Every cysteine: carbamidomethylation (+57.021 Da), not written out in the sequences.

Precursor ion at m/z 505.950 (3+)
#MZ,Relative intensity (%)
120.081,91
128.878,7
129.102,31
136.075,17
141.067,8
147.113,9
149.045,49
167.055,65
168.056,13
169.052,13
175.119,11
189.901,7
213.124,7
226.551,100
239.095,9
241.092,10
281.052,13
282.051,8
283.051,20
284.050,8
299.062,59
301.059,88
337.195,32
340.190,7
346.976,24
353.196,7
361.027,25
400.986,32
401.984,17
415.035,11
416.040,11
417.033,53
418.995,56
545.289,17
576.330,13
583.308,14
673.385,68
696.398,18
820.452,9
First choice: KVEPELFPCLRK (90%)
Modifications: only the fixed ones
Elemental formula: C69H114N18O18S
Theoretical neutral mass: 1514.8279 Da
Backbone bonds with an ion: 5 of 11
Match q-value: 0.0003
Residues the ladder does not order: K1-E5, C9-R11
Assignments: imm. F 120.081, y5 673.385, y5 2+ 337.195, y1-H2O 129.102, b6 696.398, b5 583.308, y4 576.330, y1 147.113, y6 820.452, b3-NH3 340.190

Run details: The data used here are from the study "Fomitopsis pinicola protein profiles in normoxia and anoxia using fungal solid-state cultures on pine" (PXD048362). The sample derives from Fomitopsis pinicola. The proteins were cleaved with trypsin. Data were collected on Orbitrap Exploris 480.